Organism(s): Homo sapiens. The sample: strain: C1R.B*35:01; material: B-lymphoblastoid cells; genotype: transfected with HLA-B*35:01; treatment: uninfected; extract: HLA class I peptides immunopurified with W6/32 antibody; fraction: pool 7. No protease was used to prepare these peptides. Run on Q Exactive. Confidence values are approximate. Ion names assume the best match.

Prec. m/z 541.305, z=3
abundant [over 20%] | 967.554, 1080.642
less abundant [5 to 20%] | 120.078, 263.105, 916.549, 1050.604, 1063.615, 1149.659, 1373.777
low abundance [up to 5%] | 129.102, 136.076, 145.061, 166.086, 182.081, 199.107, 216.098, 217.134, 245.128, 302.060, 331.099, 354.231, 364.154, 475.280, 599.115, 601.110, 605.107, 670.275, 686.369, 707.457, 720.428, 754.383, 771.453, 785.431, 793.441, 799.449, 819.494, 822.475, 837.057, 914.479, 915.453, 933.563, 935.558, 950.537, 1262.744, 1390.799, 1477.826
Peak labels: 136.076 [imm(Y)], 145.061 [b2], 354.231 [y5++], 707.457 [y5], 822.475 [y6], 915.453 [b9], 935.558 [y7], 1050.604 [y8], 1149.659 [y9], 1262.744 [y10], 1373.777 [y11-NH3], 1390.799 [y11], 1477.826 [y12]
Suggested sequence: SGSQIVDIDKRKYL - 99%
PTMs: none | Theoretical neutral mass: 1620.8835 Da | Observed mass: 1620.893 Da